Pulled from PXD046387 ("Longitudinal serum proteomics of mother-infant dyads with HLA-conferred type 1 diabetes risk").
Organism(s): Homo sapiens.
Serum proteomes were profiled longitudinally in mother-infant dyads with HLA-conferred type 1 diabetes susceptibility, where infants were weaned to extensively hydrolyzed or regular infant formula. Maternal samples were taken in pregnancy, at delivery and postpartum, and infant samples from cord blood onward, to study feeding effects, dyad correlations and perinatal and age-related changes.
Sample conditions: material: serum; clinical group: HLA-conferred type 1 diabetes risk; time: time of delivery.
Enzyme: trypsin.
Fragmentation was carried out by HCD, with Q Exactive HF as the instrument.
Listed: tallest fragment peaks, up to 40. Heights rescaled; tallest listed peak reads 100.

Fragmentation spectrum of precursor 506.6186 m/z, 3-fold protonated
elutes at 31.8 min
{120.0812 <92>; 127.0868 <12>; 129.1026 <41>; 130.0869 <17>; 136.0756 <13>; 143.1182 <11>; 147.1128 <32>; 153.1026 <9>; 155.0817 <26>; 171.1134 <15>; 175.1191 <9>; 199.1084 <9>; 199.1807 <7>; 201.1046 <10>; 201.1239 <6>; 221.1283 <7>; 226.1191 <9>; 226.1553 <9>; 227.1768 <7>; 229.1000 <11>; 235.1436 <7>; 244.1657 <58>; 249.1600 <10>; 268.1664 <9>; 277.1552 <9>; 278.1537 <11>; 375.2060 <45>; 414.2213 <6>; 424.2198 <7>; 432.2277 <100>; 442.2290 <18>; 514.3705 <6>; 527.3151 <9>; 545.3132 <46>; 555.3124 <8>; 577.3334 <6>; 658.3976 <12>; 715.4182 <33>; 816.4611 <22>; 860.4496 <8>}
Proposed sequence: PTKDIFTGLIGPMK (99%)
Chemical formula: C70H116N16O19S | Calculated mass: 1516.8323 Da | Bond coverage: 11 of 13 | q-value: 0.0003 | Protein match: Ceruloplasmin (CP, P00450) | Position in protein: 545-558 | Precursor neutral mass: 1516.834 Da
Fragment ions: 147.1128 (y1 +K), 278.1537 (y2 +M), 375.2060 (y3 +P), 432.2277 (y4 +G), 545.3132 (y5 +I), 658.3976 (y6 +L), 715.4182 (y7 +G), 816.4611 (y8 +T), 199.1084 (b2 +PT), 442.2290 (b4 +KD), 555.3124 (b5 +I), 860.4496 (b8 +FTG), 129.1026 (y1-H2O), 130.0869 (y1-NH3), 424.2198 (b4-H2O), 171.1134 (a2), 527.3151 (a5), 127.0868 (int GP-CO), 155.0817 (int GP), 199.1807 (int LI-CO), 201.1046 (int PM-CO), 227.1768 (int LI), 229.1000 (int PM), 268.1664 (int IGP), 120.0812 (imm. F)